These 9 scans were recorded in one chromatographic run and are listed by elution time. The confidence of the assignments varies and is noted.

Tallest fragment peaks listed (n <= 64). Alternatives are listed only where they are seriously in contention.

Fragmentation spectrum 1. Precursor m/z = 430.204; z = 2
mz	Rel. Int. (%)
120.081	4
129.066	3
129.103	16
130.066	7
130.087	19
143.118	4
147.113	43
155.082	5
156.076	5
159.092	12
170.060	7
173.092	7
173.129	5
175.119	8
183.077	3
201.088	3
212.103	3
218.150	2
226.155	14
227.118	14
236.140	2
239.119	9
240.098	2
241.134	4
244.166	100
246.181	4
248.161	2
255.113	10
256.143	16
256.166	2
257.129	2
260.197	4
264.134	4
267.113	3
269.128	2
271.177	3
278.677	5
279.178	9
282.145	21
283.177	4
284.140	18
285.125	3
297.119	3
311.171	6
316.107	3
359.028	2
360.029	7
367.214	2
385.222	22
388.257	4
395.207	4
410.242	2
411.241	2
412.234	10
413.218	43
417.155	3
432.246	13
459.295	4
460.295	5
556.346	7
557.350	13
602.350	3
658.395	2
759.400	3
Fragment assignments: none
Likeliest peptide: not identified

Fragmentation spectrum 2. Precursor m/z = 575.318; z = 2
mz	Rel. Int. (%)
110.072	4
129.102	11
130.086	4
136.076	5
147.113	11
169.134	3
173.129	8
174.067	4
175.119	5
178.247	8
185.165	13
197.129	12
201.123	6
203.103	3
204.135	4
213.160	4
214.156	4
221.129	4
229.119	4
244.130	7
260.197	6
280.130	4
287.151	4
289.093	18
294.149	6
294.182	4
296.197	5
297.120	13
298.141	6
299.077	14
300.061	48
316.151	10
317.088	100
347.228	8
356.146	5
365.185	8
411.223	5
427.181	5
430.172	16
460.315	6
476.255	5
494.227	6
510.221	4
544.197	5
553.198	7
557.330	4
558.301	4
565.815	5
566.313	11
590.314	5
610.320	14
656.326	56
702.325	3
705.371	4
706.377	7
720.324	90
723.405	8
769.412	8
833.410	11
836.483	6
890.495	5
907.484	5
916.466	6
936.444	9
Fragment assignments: y1 +K 147.11, y2 +F 294.18, y6 610.32, y7 +I 723.41, y8 +L 836.48, y1-H2O 129.10, y1-NH3 130.09, y7-NH3 706.38, b3-NH3 297.12, prec-H2O^2 566.31
Likeliest peptide: QGQLISGATFK
Posterior probability: 0.80
Close rivals: n/a

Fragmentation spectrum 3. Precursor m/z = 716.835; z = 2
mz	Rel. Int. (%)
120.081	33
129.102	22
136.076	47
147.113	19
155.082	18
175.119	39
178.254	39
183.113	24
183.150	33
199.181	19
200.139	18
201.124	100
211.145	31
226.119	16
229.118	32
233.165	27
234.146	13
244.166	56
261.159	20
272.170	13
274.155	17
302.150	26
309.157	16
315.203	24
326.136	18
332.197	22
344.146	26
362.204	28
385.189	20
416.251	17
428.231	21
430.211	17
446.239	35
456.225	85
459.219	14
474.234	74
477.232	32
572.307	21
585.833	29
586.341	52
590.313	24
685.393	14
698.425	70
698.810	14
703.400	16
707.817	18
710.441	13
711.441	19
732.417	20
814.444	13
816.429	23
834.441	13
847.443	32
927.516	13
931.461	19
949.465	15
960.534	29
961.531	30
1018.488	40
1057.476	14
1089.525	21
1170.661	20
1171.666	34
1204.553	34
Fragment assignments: y1 +K 147.11, y2 +S 234.15, y4 +GA 362.20, y5 +D 477.23, y6 +I 590.31, y7 +L 703.40, y8 +M 834.44, y9 +D 949.47, y10 +S[Dehydrated] 1018.49, y11 +A 1089.53, y12 +D 1204.55, b2 +DL 229.12, b3 +D 344.15, y1-H2O 129.10, y5-H2O 459.22, y6-H2O 572.31, y7-H2O 685.39, y8-H2O 816.43, y9-H2O 931.46, b3-H2O 326.14, a2 201.12
Likeliest peptide: DLDAS[Dehydrated]DMLIDGASK
Posterior probability: 0.45
Close rivals: DLDASD[Dehydrated]MLIDGASK - 0.35; DLDASDMLID[Dehydrated]GASK - 0.05

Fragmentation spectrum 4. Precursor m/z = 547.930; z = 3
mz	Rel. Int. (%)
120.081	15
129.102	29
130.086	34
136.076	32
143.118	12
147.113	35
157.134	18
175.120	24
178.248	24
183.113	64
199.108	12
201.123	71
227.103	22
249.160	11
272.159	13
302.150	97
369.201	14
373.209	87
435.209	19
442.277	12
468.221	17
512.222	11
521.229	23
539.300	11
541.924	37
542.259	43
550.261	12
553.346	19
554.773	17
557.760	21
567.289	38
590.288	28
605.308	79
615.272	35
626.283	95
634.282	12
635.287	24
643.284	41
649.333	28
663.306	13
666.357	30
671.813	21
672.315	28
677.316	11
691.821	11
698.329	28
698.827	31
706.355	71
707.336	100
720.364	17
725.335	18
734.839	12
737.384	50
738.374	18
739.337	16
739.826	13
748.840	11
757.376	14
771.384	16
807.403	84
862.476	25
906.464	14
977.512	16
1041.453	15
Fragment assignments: none
Likeliest peptide: unknown

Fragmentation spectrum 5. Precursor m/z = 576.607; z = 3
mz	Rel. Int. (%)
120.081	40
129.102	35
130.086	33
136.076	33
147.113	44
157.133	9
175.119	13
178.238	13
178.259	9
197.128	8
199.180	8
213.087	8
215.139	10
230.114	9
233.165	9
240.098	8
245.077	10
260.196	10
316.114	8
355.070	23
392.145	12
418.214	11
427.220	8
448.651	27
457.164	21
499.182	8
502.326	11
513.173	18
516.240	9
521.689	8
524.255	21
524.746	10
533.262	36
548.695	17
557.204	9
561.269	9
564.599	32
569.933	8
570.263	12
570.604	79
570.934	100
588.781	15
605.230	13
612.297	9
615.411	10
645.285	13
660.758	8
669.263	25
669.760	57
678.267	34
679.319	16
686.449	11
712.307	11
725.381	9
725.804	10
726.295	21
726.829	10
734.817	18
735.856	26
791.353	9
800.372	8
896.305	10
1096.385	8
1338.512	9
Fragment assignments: y1 +K 147.11, y2 +L 260.20, y4 +EL 502.33, y5 +I 615.41, y6 +A 686.45, y9^2 +PD[Cation:Ca]E 533.26, y11^2 +YE 679.32, y12^2 +L 735.86, y13^2 +E 800.37, y1-H2O 129.10, y1-NH3 130.09, y9-H2O^2 524.26, y9-NH3^2 524.75, y10-H2O^2 588.78, b2-H2O 240.10, b4-H2O 516.24, b5-H2O 645.29, b7-NH3 896.31, b9-NH3 1096.39, b11-NH3 1338.51, a2 230.11, prec-H2O^3 570.60, prec-NH3^3 570.93, Y immonium 136.08
Likeliest peptide: QELYEPDEAIELLK with a calcium ion in place of two protons (+37.947 Da); the site is not settled
Posterior probability: 0.90
Close rivals: n/a

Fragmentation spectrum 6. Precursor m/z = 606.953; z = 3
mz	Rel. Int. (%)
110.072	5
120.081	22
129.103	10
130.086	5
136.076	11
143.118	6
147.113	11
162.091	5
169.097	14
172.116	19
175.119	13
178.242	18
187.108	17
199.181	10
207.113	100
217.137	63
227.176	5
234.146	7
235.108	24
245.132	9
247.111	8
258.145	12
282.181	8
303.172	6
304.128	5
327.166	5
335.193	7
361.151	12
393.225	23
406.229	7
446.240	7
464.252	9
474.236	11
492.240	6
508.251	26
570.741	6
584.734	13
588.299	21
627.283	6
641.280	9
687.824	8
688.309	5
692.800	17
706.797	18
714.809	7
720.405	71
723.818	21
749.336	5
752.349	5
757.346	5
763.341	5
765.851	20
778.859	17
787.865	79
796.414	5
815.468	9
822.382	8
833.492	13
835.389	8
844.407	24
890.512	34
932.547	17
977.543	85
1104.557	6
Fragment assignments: y1 +K 147.11, y12^2 687.82, y13^2 +E 752.35, y14^2 +A 787.87, y15^2 +I 844.41, b2 +MI 245.13, y1-H2O 129.10, y1-NH3 130.09, y14-H2O^2 778.86, a2 217.14, F immonium 120.08
Likeliest peptide: MIAEMNGLITGNEIFK + a calcium ion in place of two protons (+37.947 Da) (site open)
Posterior probability: 0.40
Close rivals: n/a

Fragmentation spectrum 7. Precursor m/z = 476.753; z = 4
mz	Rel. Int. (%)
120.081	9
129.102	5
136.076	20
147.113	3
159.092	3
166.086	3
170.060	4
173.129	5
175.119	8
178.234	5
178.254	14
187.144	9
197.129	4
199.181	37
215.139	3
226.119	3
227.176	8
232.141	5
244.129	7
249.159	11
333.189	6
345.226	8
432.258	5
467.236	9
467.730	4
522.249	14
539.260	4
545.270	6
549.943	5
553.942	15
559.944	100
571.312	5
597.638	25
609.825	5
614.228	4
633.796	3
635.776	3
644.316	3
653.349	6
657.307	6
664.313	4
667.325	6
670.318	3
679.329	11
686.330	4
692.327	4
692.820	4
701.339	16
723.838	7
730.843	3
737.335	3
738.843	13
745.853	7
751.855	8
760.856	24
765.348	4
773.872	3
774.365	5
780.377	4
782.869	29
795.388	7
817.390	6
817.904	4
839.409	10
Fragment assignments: y1 +R 175.12, y2 +G 232.14, y3 +L 345.23, y11^2 644.32, y12^2 +N 701.34, y13^2 +Y 782.87, y14^2 +L 839.41, b2 +LI 227.18, y12-H2O^2 692.33, y12-NH3^2 692.82, y13-H2O^2 773.87, a2 199.18, Y immonium 136.08
Likeliest peptide: LILYNTTILYSPELGR and a calcium ion in place of two protons (+37.947 Da), position not fixed by the fragments
Posterior probability: 0.40
Close rivals: n/a

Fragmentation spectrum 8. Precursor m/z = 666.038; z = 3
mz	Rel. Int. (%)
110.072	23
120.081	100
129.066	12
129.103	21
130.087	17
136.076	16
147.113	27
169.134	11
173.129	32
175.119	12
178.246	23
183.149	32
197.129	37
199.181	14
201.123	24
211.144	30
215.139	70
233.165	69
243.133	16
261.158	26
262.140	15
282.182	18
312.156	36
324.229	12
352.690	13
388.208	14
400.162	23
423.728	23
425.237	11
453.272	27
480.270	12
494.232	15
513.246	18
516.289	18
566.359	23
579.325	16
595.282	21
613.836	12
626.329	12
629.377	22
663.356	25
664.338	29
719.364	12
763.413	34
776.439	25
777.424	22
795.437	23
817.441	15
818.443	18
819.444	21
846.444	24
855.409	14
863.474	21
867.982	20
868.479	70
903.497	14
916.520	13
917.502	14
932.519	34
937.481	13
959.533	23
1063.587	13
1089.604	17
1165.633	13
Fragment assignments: y1 +K 147.11, y2 +N[Deamidated] 262.14, y4 +TM 494.23, y6 +GL 664.34, y7 +I 777.42, y11 1089.60, y12^2 +H 613.84, y15^2 +AVE 763.41, y17^2 +PL 868.48, y17^3 579.33, b2 +LF 261.16, b17^2 867.98, y1-H2O 129.10, y1-NH3 130.09, a2 233.17, int PLA 282.18, H immonium 110.07, F immonium 120.08
Likeliest peptide: LFPLAVEHGAALIGLTMN[Deamidated]K
Posterior probability: 0.98
Close rivals: n/a

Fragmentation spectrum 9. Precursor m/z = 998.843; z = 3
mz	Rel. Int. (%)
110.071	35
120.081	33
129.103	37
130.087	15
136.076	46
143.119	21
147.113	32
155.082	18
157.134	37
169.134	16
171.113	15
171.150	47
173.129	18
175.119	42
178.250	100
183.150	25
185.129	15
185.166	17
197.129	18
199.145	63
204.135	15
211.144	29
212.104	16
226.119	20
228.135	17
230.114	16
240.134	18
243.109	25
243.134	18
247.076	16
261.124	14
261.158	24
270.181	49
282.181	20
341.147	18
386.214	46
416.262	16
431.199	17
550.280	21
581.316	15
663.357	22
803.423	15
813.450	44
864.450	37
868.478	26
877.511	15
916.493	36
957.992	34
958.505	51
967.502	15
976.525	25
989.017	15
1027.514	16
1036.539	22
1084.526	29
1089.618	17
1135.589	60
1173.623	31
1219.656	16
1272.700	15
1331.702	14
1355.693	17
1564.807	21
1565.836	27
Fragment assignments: y1 +K 147.11, y7 864.45, y8 +Y 1027.51, y9 +G 1084.53, y12 +ASI 1355.69, y26^3 916.49, b2 +DM 247.08, b4 +LA 431.20, b10 1036.54, b11 +V 1135.59, y1-H2O 129.10, y1-NH3 130.09, int PQD 341.15, H immonium 110.07, Y immonium 136.08
Likeliest peptide: DMLAIVAAHNVPYAATASIGYPQDYLTK isolated at M+1
Posterior probability: 0.90
Close rivals: n/a

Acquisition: This sample is of Moorella thermoacetica ATCC 39073 origin. Proteomics of the Moorella thermoacetica-CdS photosynthetic biohybrid system, aiming to clarify electron transport, CO2 fixation and energy production. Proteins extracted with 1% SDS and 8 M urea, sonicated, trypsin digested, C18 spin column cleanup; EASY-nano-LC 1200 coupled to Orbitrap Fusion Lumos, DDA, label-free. The sample: strain: ATCC 39073. The peptides come from proteins digested with trypsin. Peptides were fragmented with HCD and the spectra were recorded on Orbitrap Fusion Lumos.